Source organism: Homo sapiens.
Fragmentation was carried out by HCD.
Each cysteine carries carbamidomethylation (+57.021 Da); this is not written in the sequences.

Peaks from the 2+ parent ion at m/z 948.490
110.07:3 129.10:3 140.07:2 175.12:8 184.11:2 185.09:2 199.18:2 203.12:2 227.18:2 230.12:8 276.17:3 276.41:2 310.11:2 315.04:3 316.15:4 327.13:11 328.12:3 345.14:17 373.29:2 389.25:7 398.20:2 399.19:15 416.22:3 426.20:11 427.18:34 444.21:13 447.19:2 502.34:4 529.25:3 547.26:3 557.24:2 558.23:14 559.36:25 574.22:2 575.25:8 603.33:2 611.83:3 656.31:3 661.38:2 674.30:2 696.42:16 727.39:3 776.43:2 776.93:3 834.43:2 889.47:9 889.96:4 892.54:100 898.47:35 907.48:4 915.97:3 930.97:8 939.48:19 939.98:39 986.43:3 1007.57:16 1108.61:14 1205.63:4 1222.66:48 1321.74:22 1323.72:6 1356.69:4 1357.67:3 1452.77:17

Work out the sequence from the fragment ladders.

Neutral precursor mass: 1894.965 Da, from m/z 948.490 at charge 2+.

y ions in order from the C-terminus, measured from water plus a proton (19.018):
y1 175.12: +156.10 = R
y2 276.17: +101.05 = T
y3 389.25: +113.08 = L/I
y4 502.34: +113.09 = L/I
y5 559.36: +57.02 = G
y6 696.42: +137.06 = H
y8 892.54: +196.12 = a gap that may be P + V (this step gives no order)
y9 1007.57: +115.03 = D
y10 1108.61: +101.04 = T
y11 1222.66: +114.05 = N
y12 1321.74: +99.08 = V
y13 1452.77: +131.03 = M
Last y ion to whole peptide (MH+): 443.20 = an unread stretch

b series | from N-terminus | start H+ (1.007):
b2 230.12: +229.11 = a gap that may be Q + T (this step gives no order)
b3 345.14: +115.02 = D
b4 444.21: +99.07 = V
b5 575.25: +131.04 = M

Sequence with mass gaps: [gap 229.11]DVMVNTD[gap 196.12]HGLLTR. Leu and Ile weigh the same, so both are written L.

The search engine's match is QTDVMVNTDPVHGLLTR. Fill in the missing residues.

QT accounts for the 229.11 gap (calc. 229.106).
PV accounts for the 196.12 gap (calc. 196.121).
Whole peptide: calculated 1894.957 Da, measured 1894.965.

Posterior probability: 99%
Matched peaks:
110.07	immonium H
175.12	y(1)
199.18	internal LL-28
227.18	internal LL
230.12	b(2)
276.17	y(2)
316.15	internal TDV
327.13	b(3)-18
328.12	b(3)-17
345.14	b(3)
389.25	y(3)
416.22	a(4)
426.20	b(4)-18
427.18	b(4)-17
444.21	b(4)
447.19	internal TDVM
502.34	y(4)
547.26	a(5)
557.24	b(5)-18
558.23	b(5)-17
559.36	y(5)
575.25	b(5)
603.33	y(11)-17(2+)
611.83	y(11)(2+)
656.31	b(6)-18
661.38	y(12)(2+)
696.42	y(6)
776.43	y(14)(2+)
892.54	y(8)
939.48	parent-18(2+)
939.98	parent-17(2+)
986.43	b(9)-18
1007.57	y(9)
1108.61	y(10)
1205.63	y(11)-17
1222.66	y(11)
1321.74	y(12)
1452.77	y(13)